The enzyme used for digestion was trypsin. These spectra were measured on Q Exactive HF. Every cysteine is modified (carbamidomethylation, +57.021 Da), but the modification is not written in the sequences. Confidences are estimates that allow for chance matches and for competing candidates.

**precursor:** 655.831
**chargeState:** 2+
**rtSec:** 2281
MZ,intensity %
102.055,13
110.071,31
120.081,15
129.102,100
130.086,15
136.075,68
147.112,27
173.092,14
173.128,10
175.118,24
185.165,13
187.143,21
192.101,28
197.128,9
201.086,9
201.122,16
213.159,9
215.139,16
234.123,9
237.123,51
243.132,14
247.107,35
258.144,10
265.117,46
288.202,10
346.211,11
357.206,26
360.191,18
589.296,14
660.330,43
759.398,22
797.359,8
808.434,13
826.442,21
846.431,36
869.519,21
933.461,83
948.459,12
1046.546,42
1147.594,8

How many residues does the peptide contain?
Its length is 12 residues.

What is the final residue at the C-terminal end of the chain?
Lysine, symbol K.

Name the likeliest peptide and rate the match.
YTISSVANEAQK, confident

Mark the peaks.
imm E 102.055
y1-H2O+ 129.102
y1-NH3+ 130.086
imm Y 136.075
y1+ 147.112
int(EA-CO) 173.092
int(IS-CO) 173.128
int(TI-CO) 187.143
int(TI-H2O) 197.128
int(EA) 201.086
int(IS) 201.122
int(TI) 215.139
a2+ 237.123
b2-H2O+ 247.107
y2-NH3+ 258.144
b2+ 265.117
y3+ 346.211
b3-H2O+ 360.191
y5+ 589.296
y6+ 660.330
y7+ 759.398
y8+ 846.431
y9+ 933.461
y10+ 1046.546
y11+ 1147.594

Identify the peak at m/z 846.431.
The ion observed at m/z 846.431 is y8+. It represents the last 8 residues (SVANEAQK), charge 1+.

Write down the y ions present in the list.
y1, y3, y5, y6, y7, y8, y9, y10 and y11.